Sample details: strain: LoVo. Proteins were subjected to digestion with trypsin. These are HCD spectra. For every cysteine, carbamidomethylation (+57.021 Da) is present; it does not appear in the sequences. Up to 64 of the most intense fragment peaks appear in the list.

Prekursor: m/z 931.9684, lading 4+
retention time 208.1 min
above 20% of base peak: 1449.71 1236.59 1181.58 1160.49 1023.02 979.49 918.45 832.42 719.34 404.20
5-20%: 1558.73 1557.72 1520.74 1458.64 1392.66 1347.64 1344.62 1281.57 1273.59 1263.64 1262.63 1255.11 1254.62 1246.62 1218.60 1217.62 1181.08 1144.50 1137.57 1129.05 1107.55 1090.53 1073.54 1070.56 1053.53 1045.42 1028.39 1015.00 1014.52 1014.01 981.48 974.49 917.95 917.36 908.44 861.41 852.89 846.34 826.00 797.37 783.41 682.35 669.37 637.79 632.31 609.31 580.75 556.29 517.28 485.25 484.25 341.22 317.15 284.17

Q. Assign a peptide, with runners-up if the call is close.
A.
- (carb)-LNLTNTKQNFFSQTPILQALQHVQASCDEAHK	99%

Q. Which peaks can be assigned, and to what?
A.
284.17	y2
317.15	TNT internal
484.25	y4
609.31	b10²⁺
682.35	y18³⁺
797.37	y14²⁺
832.42	b14-NH3²⁺
846.34	y7
852.89	y15-NH3²⁺
861.41	y15²⁺
917.36	y8
917.95	y16²⁺
918.45	y16²⁺ iso1
974.49	y17²⁺
1014.01	y18-H2O²⁺
1014.52	y18-NH3²⁺
1023.02	y18²⁺
1028.39	y9-NH3
1045.42	y9
1053.53	b9-NH3
1070.56	b9
1073.54	y19²⁺
1129.05	y20-NH3²⁺
1137.57	y20²⁺
1144.50	y10
1181.08	y21²⁺
1181.58	y21²⁺ iso1
1217.62	b10
1254.62	y22²⁺
1281.57	y11
Probable second peptide in the scan: AIHYALNCCGLAGGVEQFISDICPK, 3+, precursor 931.78. Ions: y3 404.20, b4 485.25, y4 517.28, y5 632.31, b6 669.37, y6 719.34, b7 783.41, y8 979.49, y9 1107.55, b10 1160.49, y10 1236.59, b12 1344.62, y13 1449.71, y14 1520.74, b15 1557.72